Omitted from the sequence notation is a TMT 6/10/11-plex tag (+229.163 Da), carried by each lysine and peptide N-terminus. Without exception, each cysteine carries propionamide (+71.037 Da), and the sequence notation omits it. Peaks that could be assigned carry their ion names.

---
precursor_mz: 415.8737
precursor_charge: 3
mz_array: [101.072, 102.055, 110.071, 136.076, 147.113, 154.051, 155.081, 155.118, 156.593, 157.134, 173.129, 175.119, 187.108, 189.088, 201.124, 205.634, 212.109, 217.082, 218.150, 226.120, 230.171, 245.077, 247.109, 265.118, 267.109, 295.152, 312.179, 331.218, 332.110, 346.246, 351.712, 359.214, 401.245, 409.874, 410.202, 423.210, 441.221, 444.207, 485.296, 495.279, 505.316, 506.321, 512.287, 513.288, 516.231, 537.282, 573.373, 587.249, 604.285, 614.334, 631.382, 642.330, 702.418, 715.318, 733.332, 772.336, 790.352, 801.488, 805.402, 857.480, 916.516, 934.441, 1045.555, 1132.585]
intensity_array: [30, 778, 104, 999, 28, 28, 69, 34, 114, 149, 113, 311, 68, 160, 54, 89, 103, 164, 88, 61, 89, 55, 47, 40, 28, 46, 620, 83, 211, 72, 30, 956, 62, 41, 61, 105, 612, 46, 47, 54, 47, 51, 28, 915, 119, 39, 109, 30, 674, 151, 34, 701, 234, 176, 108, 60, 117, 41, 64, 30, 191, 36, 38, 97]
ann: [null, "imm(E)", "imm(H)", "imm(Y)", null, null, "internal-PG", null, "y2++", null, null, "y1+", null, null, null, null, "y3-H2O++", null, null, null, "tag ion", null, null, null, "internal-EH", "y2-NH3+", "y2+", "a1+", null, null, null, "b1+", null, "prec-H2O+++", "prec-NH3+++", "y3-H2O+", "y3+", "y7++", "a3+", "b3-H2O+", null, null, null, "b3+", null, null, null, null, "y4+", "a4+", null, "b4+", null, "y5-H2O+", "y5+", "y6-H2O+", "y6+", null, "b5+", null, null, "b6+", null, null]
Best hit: EPGEYEHR
Reliability: very strong, 99%
Modified residues: only the fixed ones
Chemical formula: C51[13C]4H81N14[15N]O18
Precursor error: +0.3 ppm
Intensity explained: 76%
Backbone bonds with an ion: 7 of 7
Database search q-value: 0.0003
Species: Mus musculus
Precursor neutral mass: 1244.599 Da
Order not shown by the fragments: none

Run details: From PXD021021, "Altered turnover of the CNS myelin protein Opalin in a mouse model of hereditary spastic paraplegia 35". The analysed material came from Mus musculus. Digest: trypsin. The instrument in this experiment was LTQ Orbitrap Velos. Fragment m/z values are singly charged equivalents where a charge could be assigned, and as recorded otherwise.